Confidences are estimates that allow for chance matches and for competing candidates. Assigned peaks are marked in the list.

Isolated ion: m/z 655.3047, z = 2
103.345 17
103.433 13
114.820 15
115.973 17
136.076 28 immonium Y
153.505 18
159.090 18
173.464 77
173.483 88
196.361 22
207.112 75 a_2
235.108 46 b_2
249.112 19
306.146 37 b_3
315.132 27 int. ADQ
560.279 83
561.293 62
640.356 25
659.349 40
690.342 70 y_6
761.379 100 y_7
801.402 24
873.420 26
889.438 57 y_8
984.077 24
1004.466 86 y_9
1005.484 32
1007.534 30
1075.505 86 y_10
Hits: {"AYADQAETAVDR": "99%"}
PTMs: none | Chemical formula: C54H84N16O22 | Theoretical neutral mass: 1308.5946 Da | Share of listed intensity explained: 49% | Backbone bonds with an ion: 5 of 11 | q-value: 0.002 | Neutral mass: 1308.595 Da | Termini: one end was not made by the enzyme

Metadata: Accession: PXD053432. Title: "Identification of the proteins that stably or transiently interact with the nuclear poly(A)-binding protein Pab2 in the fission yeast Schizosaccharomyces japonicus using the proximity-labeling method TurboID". Derived from Schizosaccharomyces japonicus. Recorded for this sample: material: vegetative cells; genotype: parental strain (untagged); treatment: no bait (parental control); extract: streptavidin enrichment of biotinylated proteins. The proteins underwent trypsin digestion. The instrument in this experiment was Orbitrap Fusion; ions were fragmented by HCD.